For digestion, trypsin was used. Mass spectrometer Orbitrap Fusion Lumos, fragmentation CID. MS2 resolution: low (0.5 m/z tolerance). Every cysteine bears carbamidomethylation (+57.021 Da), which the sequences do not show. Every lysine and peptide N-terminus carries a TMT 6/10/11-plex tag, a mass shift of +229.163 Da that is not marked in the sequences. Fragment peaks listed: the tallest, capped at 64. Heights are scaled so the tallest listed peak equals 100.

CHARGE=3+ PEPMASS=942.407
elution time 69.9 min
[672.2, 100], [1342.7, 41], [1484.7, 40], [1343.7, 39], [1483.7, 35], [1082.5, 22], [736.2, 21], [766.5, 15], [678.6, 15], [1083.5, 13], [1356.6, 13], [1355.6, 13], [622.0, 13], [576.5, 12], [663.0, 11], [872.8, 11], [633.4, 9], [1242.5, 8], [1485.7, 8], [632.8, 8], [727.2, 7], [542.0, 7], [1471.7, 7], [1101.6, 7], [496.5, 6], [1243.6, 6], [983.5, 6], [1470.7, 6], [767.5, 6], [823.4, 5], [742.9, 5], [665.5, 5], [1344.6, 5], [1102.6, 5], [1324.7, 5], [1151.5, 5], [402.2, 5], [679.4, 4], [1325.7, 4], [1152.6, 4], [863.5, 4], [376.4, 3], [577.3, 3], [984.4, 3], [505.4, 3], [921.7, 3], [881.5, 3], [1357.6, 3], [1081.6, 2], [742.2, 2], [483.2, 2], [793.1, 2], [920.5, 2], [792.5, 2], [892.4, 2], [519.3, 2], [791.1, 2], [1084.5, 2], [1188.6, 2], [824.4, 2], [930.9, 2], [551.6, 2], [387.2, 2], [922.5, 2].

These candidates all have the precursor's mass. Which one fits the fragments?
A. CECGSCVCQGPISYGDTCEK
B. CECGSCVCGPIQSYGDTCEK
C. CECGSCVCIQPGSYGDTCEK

(C)

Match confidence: 0.99
Marked peaks: 376.4 = y1, 505.4 = y2, 519.3 = b2, 622.0 = b8++, 663.0 = y10-H2O++, 665.5 = y3, 672.2 = y10++, 678.6 = b9++, 736.2 = y11++, 766.5 = y4, 767.5 = y4 iso1, 791.1 = b11++, 792.5 = y12++, 823.4 = b5, 824.4 = b5 iso1, 872.8 = y13++, 881.5 = y5, 920.5 = y6-H2O, 983.5 = b6, 984.4 = b6 iso1, 1082.5 = b7, 1101.6 = y7, 1102.6 = y7 iso1, 1188.6 = y8, 1242.5 = b8, 1243.6 = b8 iso1, 1324.7 = y10-H2O, 1342.7 = y10, 1343.7 = y10 iso1, 1355.6 = b9, 1356.6 = b9 iso1, 1470.7 = y11, 1483.7 = b10, 1484.7 = b10 iso1